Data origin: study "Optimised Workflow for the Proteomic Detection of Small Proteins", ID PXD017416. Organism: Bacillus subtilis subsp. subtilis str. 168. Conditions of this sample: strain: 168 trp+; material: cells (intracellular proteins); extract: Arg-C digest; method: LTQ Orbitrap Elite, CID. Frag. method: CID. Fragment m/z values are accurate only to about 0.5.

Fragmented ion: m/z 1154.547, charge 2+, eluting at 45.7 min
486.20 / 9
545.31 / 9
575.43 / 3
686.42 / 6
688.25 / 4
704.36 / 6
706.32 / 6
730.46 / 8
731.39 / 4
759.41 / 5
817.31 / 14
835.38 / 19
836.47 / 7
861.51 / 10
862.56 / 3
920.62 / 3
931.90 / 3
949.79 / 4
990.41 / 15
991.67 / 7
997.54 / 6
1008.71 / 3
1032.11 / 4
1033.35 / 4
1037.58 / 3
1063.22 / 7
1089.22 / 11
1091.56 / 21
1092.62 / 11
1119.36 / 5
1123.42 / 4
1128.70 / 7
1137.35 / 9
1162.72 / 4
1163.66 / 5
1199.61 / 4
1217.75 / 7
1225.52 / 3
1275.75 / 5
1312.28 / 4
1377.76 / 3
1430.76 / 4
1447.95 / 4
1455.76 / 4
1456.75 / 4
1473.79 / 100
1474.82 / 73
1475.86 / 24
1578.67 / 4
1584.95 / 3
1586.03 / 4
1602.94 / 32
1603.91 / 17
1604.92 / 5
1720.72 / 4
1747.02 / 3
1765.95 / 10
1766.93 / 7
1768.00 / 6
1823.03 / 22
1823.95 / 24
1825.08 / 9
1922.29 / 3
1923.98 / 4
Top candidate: MPSAVGYQ[Deamidated]PTLATEMGQLQER
Conf.: 0.99
Close rivals: none found
Modified residues: deamidation on Q8; Explained intensity: 75%; Bond coverage: 12 of 20; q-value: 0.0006; Protein match: ATP synthase subunit beta (atpD, P37809); Position in protein: 271-291; Measured neutral mass: 2307.079 Da; Order taken from the database: P2-V5, P9-T10, G16-Q17, L18-R21
Ions assigned: y(4) at 545.31, y(6) at 730.46, y(7) at 861.51, y(8) at 990.41, y(9) at 1091.56, y(10) at 1162.72, y(11) at 1275.75, y(13) at 1473.79, y(14) at 1602.94, y(15) at 1765.95, y(16) at 1823.03, y(20)^2 at 1089.22, b(5) at 486.20, b(7) at 706.32, b(8) at 835.38, b(12) at 1217.75, b(15) at 1578.67, y(13)-H2O at 1455.76, y(13)-NH3 at 1456.75, y(14)-H2O at 1584.95, b(7)-H2O at 688.25, b(8)-H2O at 817.31, b(11)-H2O at 1128.70, b(12)-H2O at 1199.61, b(14)-NH3 at 1430.76, b(17)-NH3 at 1747.02, y(6) 13C at 731.39, b(8) 13C at 836.47, y(7) 13C at 862.56, y(9) 13C at 1092.62, y(13) 13C at 1474.82, y(14) 13C at 1603.91, y(15) 13C at 1766.93, y(16) 13C at 1823.95